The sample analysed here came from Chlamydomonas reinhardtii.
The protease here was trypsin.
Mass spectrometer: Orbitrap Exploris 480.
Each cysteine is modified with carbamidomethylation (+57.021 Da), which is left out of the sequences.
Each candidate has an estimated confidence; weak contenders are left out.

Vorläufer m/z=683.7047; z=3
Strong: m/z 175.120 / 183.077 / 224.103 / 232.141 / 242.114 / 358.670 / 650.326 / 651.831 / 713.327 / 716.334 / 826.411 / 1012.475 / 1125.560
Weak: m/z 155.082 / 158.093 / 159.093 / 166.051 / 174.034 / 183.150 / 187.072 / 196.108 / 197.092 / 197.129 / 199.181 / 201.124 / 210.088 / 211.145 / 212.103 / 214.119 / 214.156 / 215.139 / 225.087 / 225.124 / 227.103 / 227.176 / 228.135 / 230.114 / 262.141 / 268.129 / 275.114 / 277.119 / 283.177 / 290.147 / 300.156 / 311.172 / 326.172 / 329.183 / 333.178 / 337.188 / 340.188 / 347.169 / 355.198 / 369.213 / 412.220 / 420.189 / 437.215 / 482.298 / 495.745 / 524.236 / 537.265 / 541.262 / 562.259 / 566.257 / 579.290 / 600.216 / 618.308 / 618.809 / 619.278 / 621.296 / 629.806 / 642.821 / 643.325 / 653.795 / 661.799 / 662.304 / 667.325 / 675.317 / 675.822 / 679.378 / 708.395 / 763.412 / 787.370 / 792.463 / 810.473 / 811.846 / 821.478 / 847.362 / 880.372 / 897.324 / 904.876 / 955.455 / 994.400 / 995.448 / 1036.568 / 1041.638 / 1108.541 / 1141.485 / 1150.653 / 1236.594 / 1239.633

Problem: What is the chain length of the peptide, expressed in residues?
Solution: Residues: 22.

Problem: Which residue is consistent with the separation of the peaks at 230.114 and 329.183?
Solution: The spacing of 99.069 matches valine (V), whose residue mass is 99.068.

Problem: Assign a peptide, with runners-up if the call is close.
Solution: AGTVPVTAIPELLAPGGSAN(deam)GR [99%]

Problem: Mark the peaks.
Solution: 158.093 y1-NH3; 175.120 y1; 212.103 b3-H2O; 230.114 b3; 232.141 y2; 311.172 b4-H2O; 329.183 b4; 340.188 int. IPE; 347.169 y3; 355.198 int. GTVP; 358.670 y8^2; 369.213 int. PVTA; 482.298 int. PVTAI; 562.259 y6; 619.278 y7; 679.378 b8-H2O; 716.334 y8; 787.370 y9; 792.463 b9-H2O; 810.473 b9; 1036.568 b11; 1125.560 y12-NH3; 1239.633 y13